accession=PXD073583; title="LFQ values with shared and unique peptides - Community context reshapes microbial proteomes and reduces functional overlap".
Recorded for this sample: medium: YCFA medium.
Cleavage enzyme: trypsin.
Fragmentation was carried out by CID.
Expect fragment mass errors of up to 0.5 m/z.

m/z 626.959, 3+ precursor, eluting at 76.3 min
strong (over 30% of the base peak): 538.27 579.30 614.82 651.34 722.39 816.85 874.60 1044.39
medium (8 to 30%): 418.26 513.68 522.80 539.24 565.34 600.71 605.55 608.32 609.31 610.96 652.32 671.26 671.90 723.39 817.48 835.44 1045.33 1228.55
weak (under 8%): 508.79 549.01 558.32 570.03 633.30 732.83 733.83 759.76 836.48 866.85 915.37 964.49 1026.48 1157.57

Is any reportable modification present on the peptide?
None.

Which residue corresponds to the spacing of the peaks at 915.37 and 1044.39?
The residue matching the gap of 129.02 is glutamate (E), residue mass 129.04.

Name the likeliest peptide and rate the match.
MDDDKFYELALPYMK
P(correct): 0.99

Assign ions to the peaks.
538.27 → y4
651.34 → y5
722.39 → y6
835.44 → y7
418.26 → y7++
964.49 → y8
816.85 → y13++
874.60 → y14++
915.37 → b7
1044.39 → b8
522.80 → b8++
1157.57 → b9
579.30 → b9++
1228.55 → b10
614.82 → b10++
671.26 → b11++
866.85 → b14++
633.30 → y5-H2O
1026.48 → b8-H2O
513.68 → b8-H2O++
539.24 → y4 M+1
652.32 → y5 M+1
723.39 → y6 M+1
836.48 → y7 M+1
1045.33 → b8 M+1